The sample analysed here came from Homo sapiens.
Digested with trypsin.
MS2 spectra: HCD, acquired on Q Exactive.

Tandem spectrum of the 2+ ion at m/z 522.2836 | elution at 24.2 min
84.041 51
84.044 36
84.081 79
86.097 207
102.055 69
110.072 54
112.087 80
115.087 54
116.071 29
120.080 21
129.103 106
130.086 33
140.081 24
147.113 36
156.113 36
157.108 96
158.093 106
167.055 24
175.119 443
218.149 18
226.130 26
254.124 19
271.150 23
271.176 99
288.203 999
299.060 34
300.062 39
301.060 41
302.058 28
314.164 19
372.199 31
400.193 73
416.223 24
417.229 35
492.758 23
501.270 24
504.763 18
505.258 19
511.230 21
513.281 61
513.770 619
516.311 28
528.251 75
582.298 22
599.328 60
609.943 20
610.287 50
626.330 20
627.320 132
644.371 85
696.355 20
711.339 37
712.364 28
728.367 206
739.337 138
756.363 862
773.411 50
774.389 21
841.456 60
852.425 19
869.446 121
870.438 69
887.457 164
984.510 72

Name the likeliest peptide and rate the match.
RNEQVEIR (prob. 0.99)

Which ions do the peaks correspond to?
84.044 immonium E-H2O | 86.097 immonium L/I | 102.055 immonium E | 112.087 immonium R-NH3 | 157.108 y1-H2O | 158.093 y1-NH3 | 175.119 y1 | 254.124 b2-NH3 | 271.150 b2 | 271.176 y2-NH3 | 288.203 y2 | 314.164 b5++ | 372.199 a3 | 400.193 b3 | 511.230 b4-NH3 | 513.281 p-H2O++ | 513.770 p-NH3++ | 516.311 y4 | 528.251 b4 | 599.328 a5 | 610.287 b5-NH3 | 627.320 b5 | 644.371 y5 | 728.367 a6 | 739.337 b6-NH3 | 756.363 b6 | 773.411 y6 | 841.456 a7 | 852.425 b7-NH3 | 869.446 b7 | 870.438 y7-NH3 | 887.457 y7

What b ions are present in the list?
b2, b3, b4, b5, b6 and b7.

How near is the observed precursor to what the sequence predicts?
Theory gives m/z 522.2833; the error is then +0.7 ppm.

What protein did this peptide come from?
Complement C3 (C3, P01024), residues 841 to 848 (other genes whose proteins hold it: 1).